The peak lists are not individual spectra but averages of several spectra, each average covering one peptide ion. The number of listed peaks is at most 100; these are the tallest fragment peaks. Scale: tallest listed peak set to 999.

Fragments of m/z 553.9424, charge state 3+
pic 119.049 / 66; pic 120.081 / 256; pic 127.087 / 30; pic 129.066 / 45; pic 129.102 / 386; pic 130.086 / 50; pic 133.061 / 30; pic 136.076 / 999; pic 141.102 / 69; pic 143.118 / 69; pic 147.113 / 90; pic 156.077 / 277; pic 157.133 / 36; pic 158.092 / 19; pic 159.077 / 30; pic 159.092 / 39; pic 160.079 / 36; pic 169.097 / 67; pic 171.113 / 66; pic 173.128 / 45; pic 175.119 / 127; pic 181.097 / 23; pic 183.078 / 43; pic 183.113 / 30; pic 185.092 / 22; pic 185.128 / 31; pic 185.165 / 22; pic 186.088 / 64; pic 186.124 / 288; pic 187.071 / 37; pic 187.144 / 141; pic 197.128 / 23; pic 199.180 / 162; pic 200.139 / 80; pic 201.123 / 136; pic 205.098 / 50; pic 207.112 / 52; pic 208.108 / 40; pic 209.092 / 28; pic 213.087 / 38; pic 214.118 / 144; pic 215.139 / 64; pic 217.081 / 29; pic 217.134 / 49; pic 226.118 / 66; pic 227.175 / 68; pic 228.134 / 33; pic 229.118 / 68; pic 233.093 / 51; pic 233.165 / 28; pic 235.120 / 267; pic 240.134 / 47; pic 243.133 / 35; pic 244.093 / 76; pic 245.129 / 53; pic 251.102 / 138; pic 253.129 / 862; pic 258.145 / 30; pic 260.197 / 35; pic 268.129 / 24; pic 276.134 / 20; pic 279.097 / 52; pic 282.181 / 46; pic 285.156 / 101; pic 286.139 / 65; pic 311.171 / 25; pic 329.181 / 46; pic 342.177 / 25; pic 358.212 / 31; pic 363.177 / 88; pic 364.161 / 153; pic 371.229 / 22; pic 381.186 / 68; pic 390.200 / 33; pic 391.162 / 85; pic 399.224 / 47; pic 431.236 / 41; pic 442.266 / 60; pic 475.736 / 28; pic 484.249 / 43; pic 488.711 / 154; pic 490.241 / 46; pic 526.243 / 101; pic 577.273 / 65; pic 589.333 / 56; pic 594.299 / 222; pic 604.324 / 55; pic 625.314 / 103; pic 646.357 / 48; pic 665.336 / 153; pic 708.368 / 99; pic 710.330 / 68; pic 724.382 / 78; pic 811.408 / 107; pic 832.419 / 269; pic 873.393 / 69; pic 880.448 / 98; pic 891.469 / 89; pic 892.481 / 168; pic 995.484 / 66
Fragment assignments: 120.081: imm. F; 136.076: imm. Y; 156.077: y1; 183.113: b2-NH3; 200.139: b2; 235.120: y2-H2O; 244.093: internal GAD; 253.129: y2; 276.134: internal FGA; 285.156: internal ANV; 311.171: b3-H2O; 329.181: b3; 342.177: internal NVQ; 363.177: y3-H2O; 364.161: y3-NH3; 371.229: internal KEL; 381.186: y3; 390.200: internal ELF; 391.162: internal FGAD; 442.266: b4; 577.273: y5-NH3; 589.333: b5; 594.299: y5; 646.357: b6; 665.336: y6; 832.419: b8; 995.484: b9
Peptide: AKELFGADYANVQPH (confidence 99%)
PTMs: none
Elemental formula: C75H110N20O23
Explained intensity: 47%
Cleavages seen: 11 of 14
From protein: Serine hydroxymethyltransferase (glyA, P0A825)
Residues: 82-96
Taxon: Escherichia coli

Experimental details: Source organism: Escherichia coli. Fragmentation was done with HCD.